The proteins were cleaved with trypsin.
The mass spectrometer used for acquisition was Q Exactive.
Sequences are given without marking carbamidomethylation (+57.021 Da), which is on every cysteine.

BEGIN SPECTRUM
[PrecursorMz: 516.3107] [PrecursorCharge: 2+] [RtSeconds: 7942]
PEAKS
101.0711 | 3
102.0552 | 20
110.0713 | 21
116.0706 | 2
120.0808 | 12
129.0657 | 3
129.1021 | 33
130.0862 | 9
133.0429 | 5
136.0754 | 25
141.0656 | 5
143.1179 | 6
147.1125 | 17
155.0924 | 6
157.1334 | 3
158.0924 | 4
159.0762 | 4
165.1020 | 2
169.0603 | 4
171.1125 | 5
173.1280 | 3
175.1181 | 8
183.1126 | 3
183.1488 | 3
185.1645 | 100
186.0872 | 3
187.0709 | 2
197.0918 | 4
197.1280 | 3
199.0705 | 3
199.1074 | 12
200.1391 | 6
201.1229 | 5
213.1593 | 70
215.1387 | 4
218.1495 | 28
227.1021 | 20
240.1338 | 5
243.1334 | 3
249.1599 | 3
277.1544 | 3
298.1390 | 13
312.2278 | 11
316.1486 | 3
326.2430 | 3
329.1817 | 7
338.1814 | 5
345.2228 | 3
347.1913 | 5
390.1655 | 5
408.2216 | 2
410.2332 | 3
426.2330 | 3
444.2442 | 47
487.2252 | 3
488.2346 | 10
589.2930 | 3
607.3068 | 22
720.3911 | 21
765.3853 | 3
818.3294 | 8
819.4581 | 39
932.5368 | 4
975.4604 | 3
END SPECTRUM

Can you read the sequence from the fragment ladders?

The precursor, m/z 516.3107 with charge state 2+, has neutral mass 1030.607 Da.

y series, read from the C-terminus, beginning at water plus a proton (19.018):
y1 147.1125: +128.0947 = K
y2 218.1495: +71.0370 = A
y3 347.1913: +129.0418 = E
y4 444.2442: +97.0529 = P
y5 607.3068: +163.0626 = Y
y6 720.3911: +113.0843 = L/I
y7 819.4581: +99.0670 = V
y8 932.5368: +113.0787 = L/I
Interval from the last y ion to the full peptide (MH+): 99.08 = V

Here is the b series, read from the N-terminus and starting from a proton (1.007):
b2 213.1593: +212.1520 = maybe L/I + V; order not shown
b3 312.2278: +99.0685 = V

VLVLYPEAK, calculated mass 1030.606 Da, is the peptide that was matched. The steps do not tell L from I, so the letters chosen there are not shown by the ladders.

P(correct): 99%
Peaks accounted for:
147.1125  y1 +K
218.1495  y2 +A
347.1913  y3 +E
444.2442  y4 +P
607.3068  y5 +Y
720.3911  y6 +L
819.4581  y7 +V
410.2332  y7 2+
932.5368  y8 +L
213.1593  b2 +VL
312.2278  b3 +V
129.1021  y1-H2O
130.0862  y1-NH3
200.1391  y2-H2O
201.1229  y2-NH3
329.1817  y3-H2O
426.2330  y4-H2O
589.2930  y5-H2O
185.1645  a2
199.1074  int PE-CO
227.1021  int PE
249.1599  int LY-CO
277.1544  int LY
298.1390  int PEA
326.2430  int LVL
390.1655  int YPE
102.0552  immonium E
136.0754  immonium Y